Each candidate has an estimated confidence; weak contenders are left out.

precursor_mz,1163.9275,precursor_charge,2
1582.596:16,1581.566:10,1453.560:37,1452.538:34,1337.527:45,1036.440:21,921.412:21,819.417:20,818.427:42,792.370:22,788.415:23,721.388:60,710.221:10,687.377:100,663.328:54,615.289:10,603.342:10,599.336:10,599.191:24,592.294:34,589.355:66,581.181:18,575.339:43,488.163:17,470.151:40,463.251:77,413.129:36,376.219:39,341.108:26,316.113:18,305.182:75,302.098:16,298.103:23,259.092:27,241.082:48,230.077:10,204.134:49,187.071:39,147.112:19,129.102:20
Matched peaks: 147.11 = y1 | 204.13 = y2 | 305.18 = y3 | 376.22 = y4 | 463.25 = y5 | 592.29 = y6 | 663.33 = y7 | 792.37 = y8 | 921.41 = y9 | 1036.44 = y10 | 1337.53 = y13 | 1452.54 = y14 | 259.09 = b2 | 316.11 = b3 | 488.16 = b5 | 129.10 = y1-H2O | 241.08 = b2-H2O | 298.10 = b3-H2O | 413.13 = b4-H2O | 470.15 = b5-H2O | 599.19 = b6-H2O | 187.07 = internal EG | 230.08 = internal GDG | 302.10 = internal EGD
Interpretation: EEGDGEEEDGDEDEEAESATGK
Confidence: 99%
Alternative assignments: n/a
Modified residues: none
Calculated monoisotopic mass: 2325.8364 Da
Mass error: +1.7 ppm
Share of listed intensity explained: 62%
Bonds covered: 15 of 21
Protein match: Prothymosin alpha (PTMA, P06454)
Position in protein: 68-89
Protein's organism: Homo sapiens
Neutral mass: 2325.840 Da
Residues whose order the peaks leave open: D4-G5, G10-E12

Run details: Sample species: Homo sapiens. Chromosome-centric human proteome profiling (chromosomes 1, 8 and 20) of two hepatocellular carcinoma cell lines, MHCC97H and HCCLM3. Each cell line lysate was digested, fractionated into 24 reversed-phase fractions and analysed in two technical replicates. Experimental condition: run type: fraction series; strain: MHCC97H; material: cells; health: hepatocellular carcinoma; method: Q Exactive, data-dependent LC-MS/MS. Spectra were acquired by HCD fragmentation.